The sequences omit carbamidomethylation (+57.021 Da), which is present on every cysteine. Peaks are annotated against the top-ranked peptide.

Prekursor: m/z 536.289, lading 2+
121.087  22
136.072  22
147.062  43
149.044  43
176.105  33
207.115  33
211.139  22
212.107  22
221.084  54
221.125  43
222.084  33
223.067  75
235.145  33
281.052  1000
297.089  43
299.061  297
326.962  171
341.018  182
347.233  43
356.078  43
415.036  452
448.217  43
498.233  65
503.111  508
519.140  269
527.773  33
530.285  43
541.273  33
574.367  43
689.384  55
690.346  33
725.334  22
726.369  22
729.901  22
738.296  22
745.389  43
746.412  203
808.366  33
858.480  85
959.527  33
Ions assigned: 347.233 [y3], 574.367 [y5], 689.384 [y6], 746.412 [y7], 498.233 [b5], 725.334 [b7], 527.773 [precursor-NH3^2]
Top hit: (pyro)-QTLGDNITVK [strong]
Matched intensity: 11%
Cleavages seen: 4 of 9
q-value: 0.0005

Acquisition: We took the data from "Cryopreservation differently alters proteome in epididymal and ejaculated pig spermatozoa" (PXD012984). Taxonomy: Sus scrofa domesticus. Digested with trypsin. Which instrument? TripleTOF 5600.